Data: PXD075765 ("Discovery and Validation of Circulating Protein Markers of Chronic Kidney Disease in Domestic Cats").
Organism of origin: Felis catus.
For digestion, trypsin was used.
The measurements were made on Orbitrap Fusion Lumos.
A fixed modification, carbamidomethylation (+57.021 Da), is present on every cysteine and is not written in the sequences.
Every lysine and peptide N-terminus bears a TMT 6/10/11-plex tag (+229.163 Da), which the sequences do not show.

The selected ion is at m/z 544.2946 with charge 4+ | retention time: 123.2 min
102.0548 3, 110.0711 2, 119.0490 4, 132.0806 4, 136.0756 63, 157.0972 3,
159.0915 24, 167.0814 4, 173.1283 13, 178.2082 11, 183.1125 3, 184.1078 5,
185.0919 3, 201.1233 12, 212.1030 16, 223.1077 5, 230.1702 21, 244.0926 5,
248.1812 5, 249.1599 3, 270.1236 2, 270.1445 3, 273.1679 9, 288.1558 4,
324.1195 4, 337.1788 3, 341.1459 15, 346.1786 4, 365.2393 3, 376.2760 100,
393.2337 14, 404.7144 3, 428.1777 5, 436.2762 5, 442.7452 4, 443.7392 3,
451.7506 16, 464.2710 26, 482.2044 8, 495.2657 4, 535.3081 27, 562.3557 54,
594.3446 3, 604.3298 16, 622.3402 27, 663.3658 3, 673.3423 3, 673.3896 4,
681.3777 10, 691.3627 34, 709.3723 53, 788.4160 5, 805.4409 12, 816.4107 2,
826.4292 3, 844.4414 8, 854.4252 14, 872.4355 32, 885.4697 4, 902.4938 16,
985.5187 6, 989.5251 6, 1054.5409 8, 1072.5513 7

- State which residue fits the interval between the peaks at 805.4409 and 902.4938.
  For a gap of 97.0529, the match is proline (P), with residue mass 97.0528.

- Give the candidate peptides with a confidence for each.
  YAASSYLSLSPNEWK (almost certain)

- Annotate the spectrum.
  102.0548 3 imm(E), 110.0711 2 none, 119.0490 4 none, 132.0806 4 none, 136.0756 63 imm(Y), 157.0972 3 int. SP-CO,
159.0915 24 imm(W), 167.0814 4 int. SP-H2O, 173.1283 13 int. LS-CO, 178.2082 11 none, 183.1125 3 int. LS-H2O, 184.1078 5 int. PN-CO,
185.0919 3 int. SP, 201.1233 12 int. LS, 212.1030 16 int. PN, 223.1077 5 none, 230.1702 21 intact tag, 244.0926 5 int. NE,
248.1812 5 none, 249.1599 3 none, 270.1236 2 none, 270.1445 3 int. SLS-H2O, 273.1679 9 y2-NH3++, 288.1558 4 int. SLS,
324.1195 4 none, 337.1788 3 none, 341.1459 15 int. PNE, 346.1786 4 none, 365.2393 3 a1+, 376.2760 100 y1+,
393.2337 14 b1+, 404.7144 3 none, 428.1777 5 int. SPNE, 436.2762 5 a2+, 442.7452 4 y5-H2O++, 443.7392 3 none,
451.7506 16 y5++, 464.2710 26 b2+, 482.2044 8 none, 495.2657 4 y6++, 535.3081 27 b3+, 562.3557 54 y2+,
594.3446 3 a4+, 604.3298 16 b4-H2O+, 622.3402 27 b4+, 663.3658 3 none, 673.3423 3 none, 673.3896 4 y3-H2O+,
681.3777 10 a5+, 691.3627 34 b5-H2O+, 709.3723 53 b5+, 788.4160 5 y4-NH3+, 805.4409 12 y4+, 816.4107 2 none,
826.4292 3 none, 844.4414 8 a6+, 854.4252 14 b6-H2O+, 872.4355 32 b6+, 885.4697 4 y5-NH3+, 902.4938 16 y5+,
985.5187 6 b7+, 989.5251 6 y6+, 1054.5409 8 b8-H2O+, 1072.5513 7 b8+

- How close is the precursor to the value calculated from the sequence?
  The calculated m/z comes out at 544.2938, for an error of +1.5 ppm.